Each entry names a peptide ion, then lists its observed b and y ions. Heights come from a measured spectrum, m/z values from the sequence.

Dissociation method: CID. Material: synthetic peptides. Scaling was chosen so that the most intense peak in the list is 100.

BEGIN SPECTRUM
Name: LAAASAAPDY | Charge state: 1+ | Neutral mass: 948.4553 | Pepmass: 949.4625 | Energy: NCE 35
|mass/charge|I|ion|
|-----|-----|-----|
|297.108|2.0|y2|
|327.203|5.0|b4|
|394.161|19.0|y3|
|414.235|5.0|b5|
|465.198|20.0|y4|
|485.272|24.0|b6|
|536.235|3.0|y5|
|556.309|100.0|b7|
|623.267|6.0|y6|
|653.362|2.0|b8|
|694.304|6.0|y7|
|765.341|6.0|y8|
|768.389|11.0|b9|
END SPECTRUM

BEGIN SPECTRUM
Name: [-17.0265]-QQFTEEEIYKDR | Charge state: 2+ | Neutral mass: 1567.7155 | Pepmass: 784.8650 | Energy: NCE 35
|mass/charge|I|ion|
|-----|-----|-----|
|240.098|4.0|b2|
|290.146|10.0|y2|
|387.166|13.0|b3|
|412.219|1.0|y6^2+|
|418.241|17.0|y3|
|476.740|6.0|y7^2+|
|488.214|21.0|b4|
|541.262|6.0|y8^2+|
|581.304|100.0|y4|
|591.786|32.0|y9^2+|
|617.257|7.0|b5|
|665.320|33.0|y10^2+|
|694.388|43.0|y5|
|729.349|4.0|y11^2+|
|746.299|15.0|b6|
|823.431|54.0|y6|
|875.342|19.0|b7|
|952.473|82.0|y7|
|988.426|11.0|b8|
|1081.516|38.0|y8|
|1151.489|2.0|b9|
|1182.564|17.0|y9|
|1329.632|3.0|y10|
|1394.611|29.0|b11|
END SPECTRUM

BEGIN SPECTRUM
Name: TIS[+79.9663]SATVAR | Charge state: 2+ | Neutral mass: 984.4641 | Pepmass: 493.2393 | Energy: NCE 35
|mass/charge|I|ion|
|-----|-----|-----|
|175.119|3.0|y1|
|215.139|26.0|b2|
|246.156|11.0|y2|
|345.224|8.0|y3|
|382.137|8.0|b3|
|442.716|10.0|y8^2+|
|446.272|20.0|y4|
|469.169|2.0|b4|
|517.309|8.0|y5|
|540.207|3.0|b5|
|604.341|13.0|y6|
|641.254|1.0|b6|
|740.323|2.0|b7|
|771.340|100.0|y7|
END SPECTRUM

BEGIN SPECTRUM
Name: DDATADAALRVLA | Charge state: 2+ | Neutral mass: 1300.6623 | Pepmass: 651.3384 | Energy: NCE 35
|mass/charge|I|ion|
|-----|-----|-----|
|203.139|4.0|y2|
|302.098|4.0|b3|
|403.146|2.0|b4|
|458.309|11.0|y4|
|474.183|1.0|b5|
|500.738|26.0|b10^2+|
|536.311|4.0|y11^2+|
|550.273|51.0|b11^2+|
|571.393|8.0|y5|
|589.210|3.0|b6|
|593.825|3.0|y12^2+|
|606.815|100.0|b12^2+|
|642.430|11.0|y6|
|713.467|4.0|y7|
|731.284|4.0|b8|
|828.494|4.0|y8|
|844.368|8.0|b9|
|899.531|3.0|y9|
|1000.469|22.0|b10|
|1099.538|48.0|b11|
END SPECTRUM

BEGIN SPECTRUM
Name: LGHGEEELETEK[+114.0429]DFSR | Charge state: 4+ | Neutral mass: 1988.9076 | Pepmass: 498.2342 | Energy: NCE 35
|mass/charge|I|ion|
|-----|-----|-----|
|175.119|3.0|y1|
|205.113|3.0|y3^2+|
|247.622|1.0|b5^2+|
|262.151|25.0|y2|
|308.172|3.0|b3|
|312.143|10.0|b6^2+|
|332.830|1.0|y7^3+|
|365.193|1.0|b4|
|375.844|2.0|y8^3+|
|376.664|41.0|b7^2+|
|383.696|41.0|y5^2+|
|409.219|41.0|y3|
|413.539|26.0|y9^3+|
|433.206|44.0|b8^2+|
|448.217|10.0|y6^2+|
|456.553|3.0|y10^3+|
|489.563|100.0|b12^3+|
|524.246|53.0|y4|
|527.906|6.0|b13^3+|
|548.251|7.0|b10^2+|
|561.588|6.0|y13^3+|
|563.262|72.0|y8^2+|
|576.929|2.0|b14^3+|
|605.939|3.0|b15^3+|
|607.275|3.0|y14^3+|
|612.773|7.0|b11^2+|
|619.804|70.0|y9^2+|
|623.278|14.0|b6|
|626.282|19.0|y15^3+|
|684.326|15.0|y10^2+|
|733.842|12.0|b12^2+|
|748.847|4.0|y11^2+|
|752.321|47.0|b7|
|766.384|14.0|y5|
|791.355|5.0|b13^2+|
|865.405|11.0|b8|
|895.427|1.0|y6|
|994.448|2.0|b9|
|996.474|3.0|y7|
END SPECTRUM

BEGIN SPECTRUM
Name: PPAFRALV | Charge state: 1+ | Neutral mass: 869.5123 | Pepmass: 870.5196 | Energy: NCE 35
|mass/charge|I|ion|
|-----|-----|-----|
|266.150|8.0|b3|
|413.218|25.0|b4|
|458.309|11.0|y4|
|569.319|92.0|b5|
|605.377|15.0|y5|
|640.357|45.0|b6|
|676.414|46.0|y6|
|753.441|100.0|b7|
|773.467|36.0|y7|
END SPECTRUM

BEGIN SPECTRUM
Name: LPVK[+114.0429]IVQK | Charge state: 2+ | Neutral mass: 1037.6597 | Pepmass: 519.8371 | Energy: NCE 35
|mass/charge|I|ion|
|-----|-----|-----|
|211.144|4.0|b2|
|275.171|3.0|y2|
|310.213|2.0|b3|
|374.240|5.0|y3|
|414.769|8.0|y6^2+|
|463.295|100.0|y7^2+|
|487.324|7.0|y4|
|552.350|5.0|b4|
|665.434|5.0|b5|
|729.462|14.0|y5|
|764.503|8.0|b6|
|828.530|13.0|y6|
|892.561|11.0|b7|
|925.583|4.0|y7|
END SPECTRUM

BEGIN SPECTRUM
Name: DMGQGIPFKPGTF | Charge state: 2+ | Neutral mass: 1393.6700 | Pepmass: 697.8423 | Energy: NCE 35
|mass/charge|I|ion|
|-----|-----|-----|
|421.208|7.0|y4|
|432.155|2.0|b4|
|453.758|5.0|y8^2+|
|487.742|2.0|b9^2+|
|489.176|2.0|b5|
|536.268|1.0|b10^2+|
|549.303|7.0|y5|
|564.779|2.0|b11^2+|
|574.809|9.0|y11^2+|
|602.260|50.0|b6|
|615.303|12.0|b12^2+|
|640.329|6.0|y12^2+|
|793.424|100.0|y7|
|846.381|5.0|b8|
|906.508|3.0|y8|
|963.530|9.0|y9|
|974.476|6.0|b9|
END SPECTRUM